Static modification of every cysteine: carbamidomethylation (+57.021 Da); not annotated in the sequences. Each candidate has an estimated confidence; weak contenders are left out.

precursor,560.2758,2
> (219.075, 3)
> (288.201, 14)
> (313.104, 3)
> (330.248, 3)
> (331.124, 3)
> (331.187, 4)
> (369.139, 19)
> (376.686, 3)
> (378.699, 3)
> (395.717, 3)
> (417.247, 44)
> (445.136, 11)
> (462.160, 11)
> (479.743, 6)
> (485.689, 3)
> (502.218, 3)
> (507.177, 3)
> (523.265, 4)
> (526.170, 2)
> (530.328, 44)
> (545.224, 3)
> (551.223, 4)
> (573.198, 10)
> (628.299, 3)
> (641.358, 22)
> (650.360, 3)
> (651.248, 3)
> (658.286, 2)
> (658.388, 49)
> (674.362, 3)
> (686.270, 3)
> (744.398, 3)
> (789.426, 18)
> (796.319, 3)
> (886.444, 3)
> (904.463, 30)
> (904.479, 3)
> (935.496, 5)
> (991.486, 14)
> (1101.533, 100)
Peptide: QSDMQIELR, probability 99%
Elemental formula: C45H78N14O17S
Precursor error: -1.8 ppm
Explained intensity: 58%
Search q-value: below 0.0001
Protein match: UDP-N-acetylglucosamine 4,6-dehydratase (CCNA_00233, A0A0H3C4S3)
Protein's organism: Caulobacter vibrioides
Observed mass: 1118.537 Da
Identified fragments:
y2	288.201
b3	331.124
y3	417.247
b4-NH3	445.136
b4	462.160
y4	530.328
b5-NH3	573.198
y5-NH3	641.358
y5	658.388
b6-NH3	686.270
y6	789.426
y7-H2O	886.444
y7	904.463
y8	991.486

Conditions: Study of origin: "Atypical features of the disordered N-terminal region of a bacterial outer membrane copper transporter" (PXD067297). Sample: Caulobacter vibrioides NA1000. Recorded for this sample: strain: NA1000; medium: PYE. The digest was prepared with trypsin. The measurements were made on timsTOF Pro.